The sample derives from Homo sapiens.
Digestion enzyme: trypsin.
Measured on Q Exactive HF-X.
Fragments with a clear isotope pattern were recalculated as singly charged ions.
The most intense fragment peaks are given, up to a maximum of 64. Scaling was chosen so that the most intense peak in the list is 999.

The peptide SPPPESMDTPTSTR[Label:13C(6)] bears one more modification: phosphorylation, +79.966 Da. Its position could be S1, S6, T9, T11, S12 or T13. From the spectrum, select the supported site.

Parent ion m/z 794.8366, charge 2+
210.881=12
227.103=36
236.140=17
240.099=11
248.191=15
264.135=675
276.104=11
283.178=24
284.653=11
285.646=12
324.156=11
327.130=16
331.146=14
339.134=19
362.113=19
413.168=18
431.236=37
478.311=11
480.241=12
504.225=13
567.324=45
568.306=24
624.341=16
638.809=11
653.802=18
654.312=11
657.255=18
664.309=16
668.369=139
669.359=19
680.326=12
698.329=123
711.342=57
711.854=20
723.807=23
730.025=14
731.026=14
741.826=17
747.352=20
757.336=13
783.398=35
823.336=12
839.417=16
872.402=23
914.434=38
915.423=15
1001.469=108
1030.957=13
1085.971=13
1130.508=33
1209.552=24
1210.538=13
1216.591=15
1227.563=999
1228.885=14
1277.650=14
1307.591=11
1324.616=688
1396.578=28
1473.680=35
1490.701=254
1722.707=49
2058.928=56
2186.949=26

The site is S1, that is, S[Phospho]PPPESMDTPTSTR[Label:13C(6)]. On the basis of y9 at 1001.469, y11 at 1227.563 and y12 at 1324.616, the site that fits is S1, not S6. Checked against y6 at 668.369, y11 at 1227.563 and y12 at 1324.616: S1 fits, no fit for T9. Agreement with y6 at 668.369, y11 at 1227.563 and y12 at 1324.616 is found for S1 but not for T11.

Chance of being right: 99%
Labelled peaks: 227.103 [PE internal]; 264.135 [b3-H3PO4]; 324.156 [PPE internal]; 362.113 [b3]; 567.324 [y5]; 653.802 [y12-H2O 2+]; 657.255 [PPESMD internal]; 668.369 [y6]; 711.342 [y13 2+]; 783.398 [y7]; 823.336 [b8-H3PO4]; 914.434 [y8]; 1001.469 [y9]; 1130.508 [y10]; 1209.552 [y11-H2O]; 1210.538 [y11-NH3]; 1227.563 [y11]; 1307.591 [y12-NH3]; 1324.616 [y12]